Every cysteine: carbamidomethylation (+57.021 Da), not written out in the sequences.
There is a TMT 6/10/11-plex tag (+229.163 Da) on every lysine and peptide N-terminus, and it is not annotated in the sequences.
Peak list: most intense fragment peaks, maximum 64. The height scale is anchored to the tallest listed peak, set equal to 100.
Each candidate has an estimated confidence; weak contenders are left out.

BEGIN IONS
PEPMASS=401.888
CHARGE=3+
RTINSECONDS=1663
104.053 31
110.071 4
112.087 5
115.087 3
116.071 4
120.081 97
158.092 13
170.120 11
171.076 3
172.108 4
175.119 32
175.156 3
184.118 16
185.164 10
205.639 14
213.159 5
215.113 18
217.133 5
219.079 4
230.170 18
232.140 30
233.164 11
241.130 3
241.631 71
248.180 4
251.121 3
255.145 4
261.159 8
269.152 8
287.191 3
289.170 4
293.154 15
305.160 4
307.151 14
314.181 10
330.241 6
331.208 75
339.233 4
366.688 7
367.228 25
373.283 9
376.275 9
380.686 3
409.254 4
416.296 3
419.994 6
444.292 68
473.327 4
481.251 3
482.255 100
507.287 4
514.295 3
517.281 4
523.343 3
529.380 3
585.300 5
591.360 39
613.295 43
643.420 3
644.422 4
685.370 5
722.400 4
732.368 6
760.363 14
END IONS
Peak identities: 175.119 [y1 +R] | 232.140 [y2 +G] | 331.208 [y3 +V] | 444.292 [y4 +L] | 591.360 [y5 +F] | 722.400 [y6 +M] | 367.228 [b1 +H] | 184.118 [b1^2] | 482.255 [b2 +D] | 241.631 [b2^2] | 613.295 [b3 +M] | 307.151 [b3^2] | 760.363 [b4 +F] | 380.686 [b4^2] | 158.092 [y1-17] | 215.113 [y2-17] | 314.181 [y3-17] | 339.233 [a1] | 585.300 [a3] | 732.368 [a4] | 185.164 [int. LV-28] | 213.159 [int. LV] | 233.164 [int. FL-28] | 261.159 [int. FL] | 104.053 [imm. M] | 110.071 [imm. H] | 112.087 [imm. R-17] | 120.081 [imm. F] | 230.170 [whole tag]
Possible identities:
  HDMFLVGR, probability 0.99
Modified residues: only the fixed ones
Calculated mass: 1202.6433 Da
Bonds covered: 7 of 7
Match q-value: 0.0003
Measured neutral mass: 1202.642 Da
Residues whose order the peaks leave open: none

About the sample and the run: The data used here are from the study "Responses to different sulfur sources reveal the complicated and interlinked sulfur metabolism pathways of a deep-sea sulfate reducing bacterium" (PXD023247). The analysed material came from Oceanidesulfovibrio marinus. Conditions of this sample: run type: fraction series; strain: CS1; material: cells. The peptides result from digestion with trypsin. Spectra were acquired by HCD fragmentation; the instrument was Q Exactive Plus.